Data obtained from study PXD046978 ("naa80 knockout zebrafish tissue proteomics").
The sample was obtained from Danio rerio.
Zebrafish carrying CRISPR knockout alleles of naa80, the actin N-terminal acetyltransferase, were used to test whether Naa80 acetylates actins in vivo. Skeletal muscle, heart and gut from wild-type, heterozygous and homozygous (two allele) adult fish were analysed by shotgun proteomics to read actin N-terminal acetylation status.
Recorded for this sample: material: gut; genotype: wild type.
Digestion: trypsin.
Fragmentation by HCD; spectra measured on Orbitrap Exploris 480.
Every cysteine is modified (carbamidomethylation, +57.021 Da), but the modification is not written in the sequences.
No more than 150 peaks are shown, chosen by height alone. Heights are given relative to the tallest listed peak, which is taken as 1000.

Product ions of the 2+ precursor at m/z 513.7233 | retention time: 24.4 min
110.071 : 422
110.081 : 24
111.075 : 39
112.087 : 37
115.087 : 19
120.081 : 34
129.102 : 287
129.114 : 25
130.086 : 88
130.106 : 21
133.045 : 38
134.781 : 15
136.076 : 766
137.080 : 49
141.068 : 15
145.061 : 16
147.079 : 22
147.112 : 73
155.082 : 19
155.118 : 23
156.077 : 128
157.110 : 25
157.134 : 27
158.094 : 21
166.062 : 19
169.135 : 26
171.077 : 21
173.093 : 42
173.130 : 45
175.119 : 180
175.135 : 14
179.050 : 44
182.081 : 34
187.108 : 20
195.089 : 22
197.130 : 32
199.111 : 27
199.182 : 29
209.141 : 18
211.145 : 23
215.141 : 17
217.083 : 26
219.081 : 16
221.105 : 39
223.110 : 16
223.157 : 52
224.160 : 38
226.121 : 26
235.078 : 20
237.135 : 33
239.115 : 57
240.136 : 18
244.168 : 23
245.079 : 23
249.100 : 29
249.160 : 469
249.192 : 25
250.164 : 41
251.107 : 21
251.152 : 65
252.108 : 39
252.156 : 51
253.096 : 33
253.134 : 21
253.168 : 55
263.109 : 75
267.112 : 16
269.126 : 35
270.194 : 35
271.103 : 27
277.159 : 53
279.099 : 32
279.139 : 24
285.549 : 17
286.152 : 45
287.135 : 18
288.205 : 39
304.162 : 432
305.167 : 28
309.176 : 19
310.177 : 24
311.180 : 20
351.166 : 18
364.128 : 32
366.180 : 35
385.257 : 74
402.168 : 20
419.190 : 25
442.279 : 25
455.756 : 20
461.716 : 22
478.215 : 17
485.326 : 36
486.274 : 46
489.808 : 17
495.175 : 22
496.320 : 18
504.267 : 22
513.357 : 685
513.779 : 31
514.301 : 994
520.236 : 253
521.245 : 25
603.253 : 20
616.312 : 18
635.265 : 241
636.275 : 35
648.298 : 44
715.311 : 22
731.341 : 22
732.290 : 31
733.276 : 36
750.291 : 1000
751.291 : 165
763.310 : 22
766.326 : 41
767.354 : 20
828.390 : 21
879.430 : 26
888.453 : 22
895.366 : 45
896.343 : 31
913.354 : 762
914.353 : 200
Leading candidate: IYDDTDER
Reliability: confident, 99%
Chemical formula: C42H63N11O19 | Calculated monoisotopic mass: 1025.4302 Da | Bond coverage: 7 of 7 | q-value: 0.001 | Protein match: Uncharacterized protein si:rp71-36a1.3 (si:rp71-36a1.3, A0A8M1RTG2) | Peptide ends: one end was not made by the enzyme
Ions assigned:
* 175.119 = y1
* 304.162 = y2
* 419.190 = y3
* 520.236 = y4
* 635.265 = y5
* 750.291 = y6
* 913.354 = y7
* 277.159 = b2
* 157.110 = y1-H2O
* 158.094 = y1-NH3
* 286.152 = y2-H2O
* 287.135 = y2-NH3
* 252.108 = y4-NH3²⁺
* 249.160 = a2
* 217.083 = int DT
* 245.079 = int DE
* 279.099 = int YD
* 495.175 = int YDDT
* 112.087 = immonium R-NH3
* 129.114 = immonium R
* 136.076 = immonium Y
* 137.080 = immonium Y 13C
* 250.164 = a2 13C
* 305.167 = y2 13C
* 751.291 = y6 13C
* 914.353 = y7 13C